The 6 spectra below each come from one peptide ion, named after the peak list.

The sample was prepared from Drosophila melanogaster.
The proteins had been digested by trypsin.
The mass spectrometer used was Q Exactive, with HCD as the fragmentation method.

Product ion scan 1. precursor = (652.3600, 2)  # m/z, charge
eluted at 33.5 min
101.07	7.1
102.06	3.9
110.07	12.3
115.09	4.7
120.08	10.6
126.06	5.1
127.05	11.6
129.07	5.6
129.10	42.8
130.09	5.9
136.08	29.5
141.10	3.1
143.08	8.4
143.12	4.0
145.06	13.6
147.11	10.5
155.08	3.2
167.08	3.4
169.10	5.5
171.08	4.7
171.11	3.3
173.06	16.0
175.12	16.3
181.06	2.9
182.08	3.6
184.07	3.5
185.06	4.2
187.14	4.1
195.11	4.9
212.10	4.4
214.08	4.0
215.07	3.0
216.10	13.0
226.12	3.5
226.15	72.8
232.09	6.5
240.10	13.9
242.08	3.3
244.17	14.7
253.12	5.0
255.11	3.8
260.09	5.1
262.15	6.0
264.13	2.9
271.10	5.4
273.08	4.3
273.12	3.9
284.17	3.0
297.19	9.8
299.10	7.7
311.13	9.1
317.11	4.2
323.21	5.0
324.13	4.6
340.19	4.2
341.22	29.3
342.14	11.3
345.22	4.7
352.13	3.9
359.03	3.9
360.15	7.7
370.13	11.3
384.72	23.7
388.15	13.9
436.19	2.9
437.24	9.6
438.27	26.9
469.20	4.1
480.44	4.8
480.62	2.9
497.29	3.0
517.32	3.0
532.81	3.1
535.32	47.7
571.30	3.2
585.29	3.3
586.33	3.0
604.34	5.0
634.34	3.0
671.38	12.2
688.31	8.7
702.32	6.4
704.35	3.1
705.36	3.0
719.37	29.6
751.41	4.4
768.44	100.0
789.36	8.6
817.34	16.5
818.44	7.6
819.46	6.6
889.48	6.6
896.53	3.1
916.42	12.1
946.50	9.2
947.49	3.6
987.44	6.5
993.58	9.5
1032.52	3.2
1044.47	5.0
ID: [Gln->pyro-Glu]-QQAPKPPTQAVR (99%)
Chemical formula: C57H94N18O17 | Theoretical neutral mass: 1302.7044 Da | Explained intensity: 23% | Source protein: ATP-dependent RNA helicase DDX42 (DmRH27, Q9VTC1) | Measured neutral mass: 1302.705 Da
Ions assigned: {"768.44": "y_7", "384.72": "y_7^2+", "175.12": "y_1", "240.10": "b_2", "671.38": "y_6", "297.19": "internal-APK", "993.58": "y_9", "311.13": "b_3", "101.07": "Q immonium", "323.21": "internal-PKP", "345.22": "y_3", "751.41": "y_7-NH3", "212.10": "a_2", "896.53": "y_8", "532.81": "y_10^2+", "497.29": "y_9^2+"}

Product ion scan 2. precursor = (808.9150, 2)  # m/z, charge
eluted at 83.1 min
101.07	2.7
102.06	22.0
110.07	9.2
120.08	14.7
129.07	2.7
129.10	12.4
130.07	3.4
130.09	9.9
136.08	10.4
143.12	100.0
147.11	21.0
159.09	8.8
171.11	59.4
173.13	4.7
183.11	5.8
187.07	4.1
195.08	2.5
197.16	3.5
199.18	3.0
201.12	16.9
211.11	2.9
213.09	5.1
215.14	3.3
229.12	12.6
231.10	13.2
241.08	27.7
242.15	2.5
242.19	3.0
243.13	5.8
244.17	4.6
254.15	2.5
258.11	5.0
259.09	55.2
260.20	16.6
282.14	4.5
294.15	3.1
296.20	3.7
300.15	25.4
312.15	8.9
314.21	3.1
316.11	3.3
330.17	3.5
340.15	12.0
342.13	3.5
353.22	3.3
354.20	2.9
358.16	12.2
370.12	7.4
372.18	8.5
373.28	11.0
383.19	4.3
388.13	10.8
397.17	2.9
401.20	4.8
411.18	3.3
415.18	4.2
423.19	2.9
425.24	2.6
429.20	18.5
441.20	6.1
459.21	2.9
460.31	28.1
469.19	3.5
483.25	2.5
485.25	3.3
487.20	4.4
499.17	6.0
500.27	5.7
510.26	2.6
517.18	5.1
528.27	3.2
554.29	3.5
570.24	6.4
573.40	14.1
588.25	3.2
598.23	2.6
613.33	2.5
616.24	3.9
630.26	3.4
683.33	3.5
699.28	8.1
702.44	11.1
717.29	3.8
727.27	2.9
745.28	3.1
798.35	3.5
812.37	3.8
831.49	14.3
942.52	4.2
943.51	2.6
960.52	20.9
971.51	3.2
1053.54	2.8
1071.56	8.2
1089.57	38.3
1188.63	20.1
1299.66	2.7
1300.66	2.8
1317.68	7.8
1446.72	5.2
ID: GIEEVEEEELSLLK (99%)
Chemical formula: C70H117N15O28 | Theoretical neutral mass: 1615.8192 Da | Explained intensity: 78% | Source protein: RNA cytidine acetyltransferase (l(1)G0020, Q9W3C1) | Measured neutral mass: 1615.815 Da
Ions assigned: {"143.12": "a_2", "171.11": "b_2", "259.09": "internal-EE", "1089.57": "y_9", "460.31": "y_4", "241.08": "internal-EE-H2O", "300.15": "b_3", "102.06": "E immonium", "147.11": "y_1", "960.52": "y_8", "1188.63": "y_10", "429.20": "b_4", "201.12": "internal-LS", "260.20": "y_2", "831.49": "y_7", "573.40": "y_5", "231.10": "internal-EE-CO", "229.12": "internal-EV", "129.10": "y_1-H2O", "358.16": "internal-EEV", "340.15": "internal-EEV-H2O", "702.44": "y_6", "373.28": "y_3", "388.13": "internal-EEE", "130.09": "y_1-NH3", "312.15": "internal-ELS-H2O", "372.18": "internal-IEE", "1071.56": "y_9-H2O", "1317.68": "y_11", "370.12": "internal-EEE-H2O", "243.13": "internal-IE", "183.11": "internal-LS-H2O", "500.27": "a_5", "1446.72": "y_12", "517.18": "internal-EEEE", "401.20": "a_4", "173.13": "internal-LS-CO", "282.14": "b_3-H2O", "487.20": "internal-EEVE", "296.20": "internal-LSL-H2O", "330.17": "internal-ELS", "411.18": "b_4-H2O", "215.14": "internal-IE-CO", "528.27": "b_5", "314.21": "internal-LSL", "242.19": "y_2-H2O", "459.21": "internal-EELS", "211.11": "internal-EV-H2O", "1300.66": "y_11-NH3", "1299.66": "y_11-H2O", "510.26": "b_5-H2O"}

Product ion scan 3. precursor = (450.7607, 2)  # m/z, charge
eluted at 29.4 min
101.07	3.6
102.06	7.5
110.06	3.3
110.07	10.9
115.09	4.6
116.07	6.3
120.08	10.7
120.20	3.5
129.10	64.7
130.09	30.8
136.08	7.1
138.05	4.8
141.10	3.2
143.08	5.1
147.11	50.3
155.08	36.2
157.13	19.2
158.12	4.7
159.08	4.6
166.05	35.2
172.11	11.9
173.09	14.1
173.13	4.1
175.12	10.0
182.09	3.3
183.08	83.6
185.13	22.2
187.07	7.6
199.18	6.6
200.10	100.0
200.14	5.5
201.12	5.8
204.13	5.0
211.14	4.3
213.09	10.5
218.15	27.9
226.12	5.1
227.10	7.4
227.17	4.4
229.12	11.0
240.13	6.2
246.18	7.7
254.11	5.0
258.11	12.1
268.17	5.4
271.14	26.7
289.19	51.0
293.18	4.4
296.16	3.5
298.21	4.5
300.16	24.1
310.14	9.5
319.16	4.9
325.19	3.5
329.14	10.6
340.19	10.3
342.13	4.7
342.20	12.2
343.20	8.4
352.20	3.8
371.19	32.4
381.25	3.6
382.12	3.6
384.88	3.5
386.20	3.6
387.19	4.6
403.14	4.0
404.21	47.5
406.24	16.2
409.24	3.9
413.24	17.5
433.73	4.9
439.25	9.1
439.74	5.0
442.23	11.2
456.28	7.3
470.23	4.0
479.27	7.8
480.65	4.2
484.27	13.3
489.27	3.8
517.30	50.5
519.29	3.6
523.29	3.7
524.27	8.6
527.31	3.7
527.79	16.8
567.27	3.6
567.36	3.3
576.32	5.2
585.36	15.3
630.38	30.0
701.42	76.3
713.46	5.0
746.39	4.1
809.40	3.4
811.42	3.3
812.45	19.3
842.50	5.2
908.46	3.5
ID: AQAIIDAAK (99%)
Chemical formula: C39H69N11O13 | Theoretical neutral mass: 899.5076 Da | Explained intensity: 66% | Source protein: Nucleolar protein 56 (Nop56, Q95WY3) | Measured neutral mass: 899.507 Da
Ions assigned: {"200.10": "b_2", "183.08": "b_2-NH3", "701.42": "y_7", "129.10": "y_1-H2O", "289.19": "y_3", "517.30": "y_5", "147.11": "y_1", "404.21": "y_4", "371.19": "internal-IDAA", "130.09": "y_1-NH3", "630.38": "y_6", "218.15": "y_2", "271.14": "b_3", "300.16": "internal-IDA", "185.13": "internal-AI", "812.45": "y_8-NH3", "157.13": "internal-AI-CO", "413.24": "internal-AIID", "406.24": "y_8-H2O^2+", "342.20": "internal-IID", "258.11": "internal-DAA", "172.11": "a_2", "229.12": "internal-ID", "187.07": "internal-DA", "199.18": "internal-II-CO", "201.12": "y_2-NH3", "200.14": "y_2-H2O", "143.08": "internal-AA", "254.11": "b_3-NH3", "159.08": "internal-DA-CO", "115.09": "internal-AA-CO", "298.21": "internal-AII", "227.17": "internal-II", "101.07": "Q immonium", "386.20": "y_4-H2O", "182.09": "b_2-H2O"}

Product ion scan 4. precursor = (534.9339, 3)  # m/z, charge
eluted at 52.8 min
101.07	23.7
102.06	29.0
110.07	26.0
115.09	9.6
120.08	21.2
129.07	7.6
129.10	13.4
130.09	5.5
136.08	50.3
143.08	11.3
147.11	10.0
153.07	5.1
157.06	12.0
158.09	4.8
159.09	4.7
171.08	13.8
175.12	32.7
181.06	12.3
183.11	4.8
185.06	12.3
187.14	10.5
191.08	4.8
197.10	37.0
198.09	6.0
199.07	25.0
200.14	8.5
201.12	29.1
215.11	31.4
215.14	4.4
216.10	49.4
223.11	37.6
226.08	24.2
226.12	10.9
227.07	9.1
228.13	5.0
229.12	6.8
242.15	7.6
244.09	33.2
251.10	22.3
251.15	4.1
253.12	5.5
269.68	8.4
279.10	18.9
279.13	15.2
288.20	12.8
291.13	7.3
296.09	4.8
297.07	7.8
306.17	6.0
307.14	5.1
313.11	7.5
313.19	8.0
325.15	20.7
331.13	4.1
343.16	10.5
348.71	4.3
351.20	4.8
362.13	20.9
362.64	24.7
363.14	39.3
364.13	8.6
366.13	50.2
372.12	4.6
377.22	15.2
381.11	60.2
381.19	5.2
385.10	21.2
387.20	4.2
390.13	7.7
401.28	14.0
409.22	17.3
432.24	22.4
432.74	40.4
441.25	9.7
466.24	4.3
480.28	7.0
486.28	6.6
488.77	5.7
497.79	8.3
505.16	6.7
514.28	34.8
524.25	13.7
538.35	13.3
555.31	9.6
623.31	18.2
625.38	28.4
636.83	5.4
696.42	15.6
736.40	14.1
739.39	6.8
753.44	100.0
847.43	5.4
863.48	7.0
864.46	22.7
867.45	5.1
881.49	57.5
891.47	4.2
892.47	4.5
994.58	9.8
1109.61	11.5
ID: NESYDIQGASHLLR (99%)
Chemical formula: C68H107N21O24 | Theoretical neutral mass: 1601.7798 Da | Explained intensity: 55% | Source protein: AT02348p (UQCR-C2, Q9VV75) | Measured neutral mass: 1601.780 Da
Ions assigned: {"753.44": "y_7", "881.49": "y_8", "136.08": "Y immonium", "366.13": "internal-SYD", "216.10": "a_2", "432.74": "y_8-NH3^2+", "223.11": "internal-SY-CO", "244.09": "b_2", "175.12": "y_1", "102.06": "E immonium", "625.38": "y_5", "110.07": "H immonium", "226.08": "b_2-H2O", "101.07": "Q immonium", "864.46": "y_8-NH3", "432.24": "y_8-H2O^2+", "251.10": "internal-SY", "279.10": "internal-YD", "409.22": "internal-ASHL", "696.42": "y_6", "377.22": "y_7^2+", "736.40": "y_7-NH3", "401.28": "y_3", "538.35": "y_4", "288.20": "y_2", "1109.61": "y_10", "994.58": "y_9", "441.25": "y_8^2+", "555.31": "y_10^2+", "227.07": "b_2-NH3", "269.68": "y_4^2+", "497.79": "y_9^2+", "313.19": "y_5^2+", "242.15": "internal-IQ", "129.07": "internal-GA", "313.11": "b_3-H2O", "863.48": "y_8-H2O", "636.83": "y_11^2+", "158.09": "y_1-NH3", "348.71": "y_6^2+", "251.15": "internal-HL", "331.13": "b_3"}

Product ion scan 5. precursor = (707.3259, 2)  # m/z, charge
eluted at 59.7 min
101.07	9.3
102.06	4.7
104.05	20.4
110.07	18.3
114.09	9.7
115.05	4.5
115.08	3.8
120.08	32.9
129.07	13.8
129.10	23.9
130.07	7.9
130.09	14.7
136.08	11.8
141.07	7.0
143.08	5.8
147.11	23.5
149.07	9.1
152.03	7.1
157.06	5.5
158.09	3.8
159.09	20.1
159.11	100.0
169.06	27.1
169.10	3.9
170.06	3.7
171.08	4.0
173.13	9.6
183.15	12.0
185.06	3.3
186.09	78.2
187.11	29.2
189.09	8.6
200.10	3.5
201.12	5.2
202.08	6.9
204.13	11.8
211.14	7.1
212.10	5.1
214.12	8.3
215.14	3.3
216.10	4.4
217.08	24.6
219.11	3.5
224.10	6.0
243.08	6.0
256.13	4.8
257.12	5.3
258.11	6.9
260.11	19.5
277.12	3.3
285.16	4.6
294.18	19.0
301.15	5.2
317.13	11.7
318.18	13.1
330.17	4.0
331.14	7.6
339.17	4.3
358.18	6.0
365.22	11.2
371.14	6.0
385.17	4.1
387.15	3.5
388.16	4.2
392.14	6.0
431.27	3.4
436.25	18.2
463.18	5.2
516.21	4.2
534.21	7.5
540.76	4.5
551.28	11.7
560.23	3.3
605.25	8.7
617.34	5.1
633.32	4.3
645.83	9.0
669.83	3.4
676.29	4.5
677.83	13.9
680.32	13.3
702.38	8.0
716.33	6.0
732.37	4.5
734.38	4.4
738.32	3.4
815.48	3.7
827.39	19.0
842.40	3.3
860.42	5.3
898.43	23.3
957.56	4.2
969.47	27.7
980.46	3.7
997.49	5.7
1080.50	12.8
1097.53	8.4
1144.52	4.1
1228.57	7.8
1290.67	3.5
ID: GQMQAAFEDAAFK (99%)
Chemical formula: C62H92N16O20S | Theoretical neutral mass: 1412.6395 Da | Explained intensity: 43% | Source protein: Putative peptidyl-prolyl cis-trans isomerase dodo (dod, P54353) | Measured neutral mass: 1412.637 Da
Ions assigned: {"186.09": "b_2", "120.08": "F immonium", "969.47": "y_9", "169.06": "b_2-NH3", "129.10": "y_1-H2O", "147.11": "y_1", "898.43": "y_8", "104.05": "M immonium", "294.18": "y_2", "827.39": "y_7", "436.25": "y_4", "130.09": "y_1-NH3", "680.32": "y_6", "1080.50": "y_10-NH3", "317.13": "b_3", "551.28": "y_5", "365.22": "y_3", "101.07": "Q immonium", "1097.53": "y_10", "1228.57": "y_11", "331.14": "internal-MQA", "258.11": "internal-DAA", "392.14": "internal-FED", "463.18": "internal-AFED", "102.06": "E immonium", "388.16": "internal-QMQ", "158.09": "a_2", "387.15": "internal-EDAA"}

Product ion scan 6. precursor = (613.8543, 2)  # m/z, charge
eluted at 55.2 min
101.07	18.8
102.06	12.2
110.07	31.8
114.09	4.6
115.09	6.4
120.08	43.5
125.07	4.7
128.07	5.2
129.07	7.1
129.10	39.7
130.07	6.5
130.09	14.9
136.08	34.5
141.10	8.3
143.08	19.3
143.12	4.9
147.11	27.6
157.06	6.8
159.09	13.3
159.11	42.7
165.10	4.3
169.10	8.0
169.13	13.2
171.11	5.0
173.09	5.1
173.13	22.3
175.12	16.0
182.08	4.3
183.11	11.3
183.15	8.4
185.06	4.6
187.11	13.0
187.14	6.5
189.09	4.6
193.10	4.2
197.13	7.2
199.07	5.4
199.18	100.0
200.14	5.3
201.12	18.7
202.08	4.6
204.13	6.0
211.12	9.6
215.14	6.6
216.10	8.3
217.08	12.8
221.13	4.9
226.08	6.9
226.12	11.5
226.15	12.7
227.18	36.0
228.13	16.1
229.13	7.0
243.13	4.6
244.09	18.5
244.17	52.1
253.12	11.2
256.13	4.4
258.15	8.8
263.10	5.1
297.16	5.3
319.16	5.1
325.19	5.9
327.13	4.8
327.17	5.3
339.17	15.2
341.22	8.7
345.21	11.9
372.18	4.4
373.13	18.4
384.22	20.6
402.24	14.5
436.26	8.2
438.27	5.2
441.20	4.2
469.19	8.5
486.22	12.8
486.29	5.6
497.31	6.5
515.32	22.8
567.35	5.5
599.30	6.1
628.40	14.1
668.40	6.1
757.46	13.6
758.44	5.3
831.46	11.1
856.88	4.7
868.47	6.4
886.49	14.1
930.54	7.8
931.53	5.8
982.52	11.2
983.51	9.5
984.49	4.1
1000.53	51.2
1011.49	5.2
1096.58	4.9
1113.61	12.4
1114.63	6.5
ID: ILNEEILGTPK (99%)
Chemical formula: C55H95N13O18 | Theoretical neutral mass: 1225.6918 Da | Explained intensity: 43% | Source protein: Zinc finger protein su(Hw) (su(Hw), P08970) | Measured neutral mass: 1225.694 Da
Ions assigned: {"199.18": "a_2", "244.17": "y_2", "1000.53": "y_9", "129.10": "y_1-H2O", "227.18": "b_2", "147.11": "y_1", "515.32": "y_5", "384.22": "y_4-H2O", "373.13": "internal-NEE", "130.09": "y_1-NH3", "402.24": "y_4", "886.49": "y_8", "628.40": "y_6", "486.22": "internal-LNEE", "226.15": "y_2-H2O", "1113.61": "y_10", "102.06": "E immonium", "345.21": "y_3", "982.52": "y_9-H2O", "983.51": "y_9-NH3", "341.22": "b_3", "497.31": "y_5-H2O", "868.47": "y_8-H2O", "599.30": "b_5", "1096.58": "y_10-NH3", "256.13": "internal-GTP", "372.18": "internal-EEI"}